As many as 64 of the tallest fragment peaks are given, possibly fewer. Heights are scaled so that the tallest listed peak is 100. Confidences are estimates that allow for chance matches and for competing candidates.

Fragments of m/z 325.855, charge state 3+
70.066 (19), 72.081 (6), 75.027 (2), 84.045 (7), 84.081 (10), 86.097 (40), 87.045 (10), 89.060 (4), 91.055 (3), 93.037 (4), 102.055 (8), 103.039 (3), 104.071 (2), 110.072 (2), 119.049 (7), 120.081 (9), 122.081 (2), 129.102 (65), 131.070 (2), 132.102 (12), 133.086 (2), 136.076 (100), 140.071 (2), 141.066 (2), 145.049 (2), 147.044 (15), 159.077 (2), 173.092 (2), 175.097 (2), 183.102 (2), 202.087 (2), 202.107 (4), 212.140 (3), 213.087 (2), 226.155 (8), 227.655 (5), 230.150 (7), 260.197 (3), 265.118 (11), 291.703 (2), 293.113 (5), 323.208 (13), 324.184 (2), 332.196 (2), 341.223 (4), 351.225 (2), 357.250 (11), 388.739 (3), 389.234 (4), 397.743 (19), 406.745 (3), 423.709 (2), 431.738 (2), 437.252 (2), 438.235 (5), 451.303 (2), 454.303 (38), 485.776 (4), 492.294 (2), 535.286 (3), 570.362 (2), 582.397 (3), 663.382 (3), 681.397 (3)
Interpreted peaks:
ion	m/z
immonium P	70.066
immonium E-H2O	84.045
immonium K-NH3	84.081
immonium L/I	86.097
immonium E	102.055
y(1)	132.102
immonium Y	136.076
internal-TK-H2O	212.140
internal-KP	226.155
y(4)^2	227.655
internal-TK	230.150
y(2)	260.197
a(2)	265.118
y(5)^2	291.703
b(2)	293.113
internal-KPP	323.208
y(3)	357.250
y(7)-H2O^2	397.743
y(7)^2	406.745
internal-KPPK	451.303
y(4)	454.303
y(5)	582.397
Match: YETKPPKL, probability 99%
Elemental formula: C46H74N10O13
Intensity explained: 62%
Bond coverage: 7 of 7
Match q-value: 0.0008
Protein: Cysteine-rich protein 2-binding protein (KAT14, Q9H8E8)
Taxon: Homo sapiens
Order not fixed by the main ion series: none

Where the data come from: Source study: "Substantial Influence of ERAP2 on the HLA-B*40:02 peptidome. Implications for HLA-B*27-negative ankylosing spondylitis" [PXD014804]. Origin (species): Homo sapiens. The study asks how the aminopeptidase ERAP2 shapes the peptide repertoire presented by HLA-B*40:02, an MHC class I allele linked to ankylosing spondylitis. HLA-B*40:02-bound peptides from wild-type and CRISPR ERAP2-knockout C1R-B*40:02 transfectant cells were compared by label-free quantitative LC-MS/MS, with three independent preparations per cell line. Sample conditions: strain: HMy2.C1R transfected with HLA-B*40:02; material: B lymphoblastoid cells; extract: HLA class I-bound peptides (W6/32 immunoaffinity, acid elution). The peptides were measured without protease digestion. Precursors were fragmented using HCD; instrument: Q Exactive.